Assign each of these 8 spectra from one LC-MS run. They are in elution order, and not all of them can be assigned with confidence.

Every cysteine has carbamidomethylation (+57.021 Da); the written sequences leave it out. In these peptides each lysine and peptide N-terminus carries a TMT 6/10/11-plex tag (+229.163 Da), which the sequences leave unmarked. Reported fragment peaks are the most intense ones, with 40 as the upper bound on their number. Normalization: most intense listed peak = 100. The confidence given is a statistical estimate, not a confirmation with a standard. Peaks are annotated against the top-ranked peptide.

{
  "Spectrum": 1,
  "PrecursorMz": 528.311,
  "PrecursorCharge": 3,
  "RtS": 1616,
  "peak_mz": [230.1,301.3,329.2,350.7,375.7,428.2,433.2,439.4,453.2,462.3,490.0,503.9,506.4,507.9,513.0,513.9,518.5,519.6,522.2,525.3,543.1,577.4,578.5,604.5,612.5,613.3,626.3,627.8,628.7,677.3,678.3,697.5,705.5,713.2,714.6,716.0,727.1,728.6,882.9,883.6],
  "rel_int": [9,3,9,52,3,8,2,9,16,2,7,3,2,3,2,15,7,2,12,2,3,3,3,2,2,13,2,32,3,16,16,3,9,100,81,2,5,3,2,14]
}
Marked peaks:
a1	301.3
b1	329.2
b2	428.2
y2	433.2
b7++	453.2
b8++	503.9
precursor-H2O+++	522.2
y4	577.4
y10++	578.5
y11++	627.8
b5	697.5
First choice: VVVVAGETGSGK with a sodium ion in place of a proton (+21.982 Da) (unlocalised) [0.40]

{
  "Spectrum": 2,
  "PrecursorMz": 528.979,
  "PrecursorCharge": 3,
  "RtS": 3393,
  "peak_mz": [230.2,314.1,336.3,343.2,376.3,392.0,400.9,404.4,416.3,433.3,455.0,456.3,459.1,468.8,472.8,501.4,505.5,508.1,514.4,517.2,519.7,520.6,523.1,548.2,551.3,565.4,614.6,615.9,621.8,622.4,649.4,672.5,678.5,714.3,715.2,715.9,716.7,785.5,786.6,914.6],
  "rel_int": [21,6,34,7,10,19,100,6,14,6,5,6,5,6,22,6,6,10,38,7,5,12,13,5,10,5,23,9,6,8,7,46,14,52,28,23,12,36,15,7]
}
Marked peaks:
b1	343.2
y1	376.3
y5-H2O++	392.0
y5++	400.9
b2	456.3
b6++	468.8
y7++	514.4
precursor-H2O+++	523.1
y3	548.2
y8++	565.4
y9++	621.8
y4	649.4
b5	785.5
b5 13C	786.6
First choice: IITLDETATK and a sodium ion in place of a proton (+21.982 Da), position not fixed by the fragments [0.90]

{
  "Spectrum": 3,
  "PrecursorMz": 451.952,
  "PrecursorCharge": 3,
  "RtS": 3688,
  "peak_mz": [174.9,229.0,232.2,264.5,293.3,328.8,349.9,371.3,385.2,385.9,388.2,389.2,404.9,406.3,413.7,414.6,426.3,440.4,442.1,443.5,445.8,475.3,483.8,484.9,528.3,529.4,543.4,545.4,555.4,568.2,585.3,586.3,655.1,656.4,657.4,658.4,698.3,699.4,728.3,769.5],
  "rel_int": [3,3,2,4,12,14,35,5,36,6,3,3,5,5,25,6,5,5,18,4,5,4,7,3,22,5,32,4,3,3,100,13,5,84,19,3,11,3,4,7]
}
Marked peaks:
y2	232.2
y7++	293.3
b4++	328.8
y8++	349.9
b5++	385.2
y4	388.2
y9++	406.3
b6++	413.7
b2-H2O	426.3
b8++	483.8
y6	528.3
y6 13C	529.4
b3	543.4
y7	585.3
y7 13C	586.3
b4	656.4
b4 13C	657.4
y8	698.3
y8 13C	699.4
b5	769.5
First choice: TLVLIGAS[-18.0106]GVGR [0.70]

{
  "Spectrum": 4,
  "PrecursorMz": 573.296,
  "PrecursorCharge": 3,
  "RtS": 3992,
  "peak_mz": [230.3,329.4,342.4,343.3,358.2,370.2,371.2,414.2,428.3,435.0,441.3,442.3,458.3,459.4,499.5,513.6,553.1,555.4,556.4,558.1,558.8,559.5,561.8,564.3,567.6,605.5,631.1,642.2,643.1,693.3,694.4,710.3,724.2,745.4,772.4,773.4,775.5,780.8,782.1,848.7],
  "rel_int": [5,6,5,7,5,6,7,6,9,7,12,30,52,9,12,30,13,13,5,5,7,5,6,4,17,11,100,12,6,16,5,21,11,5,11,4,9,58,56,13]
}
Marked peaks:
b1	343.3
b2-NH3	441.3
b2	458.3
b2 13C	459.4
b7++	513.6
precursor-H2O+++	567.6
b3	605.5
y11++	631.1
b10++	642.2
y6	693.3
y6 13C	694.4
b11++	724.2
b12++	772.4
b5	775.5
First choice: LDFIGVEGSNYPR + a sodium ion in place of a proton (+21.982 Da) (site open) [0.90]

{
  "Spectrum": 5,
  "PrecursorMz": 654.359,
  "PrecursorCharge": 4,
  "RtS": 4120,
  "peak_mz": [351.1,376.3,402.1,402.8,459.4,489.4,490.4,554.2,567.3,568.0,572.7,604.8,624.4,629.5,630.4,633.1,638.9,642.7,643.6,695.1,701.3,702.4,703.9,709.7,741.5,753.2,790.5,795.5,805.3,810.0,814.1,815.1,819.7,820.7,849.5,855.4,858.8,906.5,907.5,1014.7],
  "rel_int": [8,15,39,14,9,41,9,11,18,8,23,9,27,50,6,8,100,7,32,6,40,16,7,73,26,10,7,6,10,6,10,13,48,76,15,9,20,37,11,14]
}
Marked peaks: -
First choice: unknown

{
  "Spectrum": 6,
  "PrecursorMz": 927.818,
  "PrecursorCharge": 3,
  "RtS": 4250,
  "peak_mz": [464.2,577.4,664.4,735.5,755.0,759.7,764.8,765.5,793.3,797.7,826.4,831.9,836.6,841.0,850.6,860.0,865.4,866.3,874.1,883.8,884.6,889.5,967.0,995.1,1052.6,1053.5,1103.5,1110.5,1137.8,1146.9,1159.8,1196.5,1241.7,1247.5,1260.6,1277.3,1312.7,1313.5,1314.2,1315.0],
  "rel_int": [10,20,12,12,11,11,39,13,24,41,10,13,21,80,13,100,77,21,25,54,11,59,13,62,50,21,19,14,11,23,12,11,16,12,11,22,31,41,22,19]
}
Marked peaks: -
First choice: no reliable match

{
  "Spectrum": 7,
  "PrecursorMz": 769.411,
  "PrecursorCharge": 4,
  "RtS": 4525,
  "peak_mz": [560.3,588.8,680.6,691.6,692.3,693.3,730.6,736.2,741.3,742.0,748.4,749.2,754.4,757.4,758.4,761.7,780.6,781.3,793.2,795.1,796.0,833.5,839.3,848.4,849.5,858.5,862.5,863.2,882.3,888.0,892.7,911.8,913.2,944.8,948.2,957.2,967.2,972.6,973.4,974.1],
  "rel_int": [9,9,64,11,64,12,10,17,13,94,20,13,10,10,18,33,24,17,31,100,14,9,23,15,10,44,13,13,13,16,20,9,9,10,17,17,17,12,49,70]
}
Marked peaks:
y3	560.3
y7++	680.6
b4	692.3
b4 13C	693.3
y15+++	761.7
b5	793.2
y16+++	795.1
b13++	858.5
y11++	892.7
First choice: AIYDTPCIQAESDKWQQALK with a sodium ion in place of a proton (+21.982 Da) (unlocalised) [0.30]

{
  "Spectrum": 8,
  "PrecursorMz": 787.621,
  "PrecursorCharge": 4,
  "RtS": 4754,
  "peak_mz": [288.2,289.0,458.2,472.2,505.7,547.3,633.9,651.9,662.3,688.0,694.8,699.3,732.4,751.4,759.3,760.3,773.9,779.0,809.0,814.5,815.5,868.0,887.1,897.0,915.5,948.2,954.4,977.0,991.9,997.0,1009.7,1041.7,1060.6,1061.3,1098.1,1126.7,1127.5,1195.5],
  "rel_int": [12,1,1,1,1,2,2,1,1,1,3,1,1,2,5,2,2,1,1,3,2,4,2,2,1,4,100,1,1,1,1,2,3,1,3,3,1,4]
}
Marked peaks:
y2	288.2
y7	759.3
y7 13C	760.3
b5	814.5
b5 13C	815.5
b21+++	868.0
b24+++	954.4
y19++	1060.6
b17++	1098.1
b18++	1126.7
First choice: QNQVDTLTDMAAHFEEIGHPDSGDIR and a sodium ion in place of a proton (+21.982 Da), position not fixed by the fragments [0.90]

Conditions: Species listed for the study: Homo sapiens and Mus musculus. Proteins were proteolysed with trypsin. Which fragmentation method? CID. The fragment scans are low resolution (about ±0.5 m/z).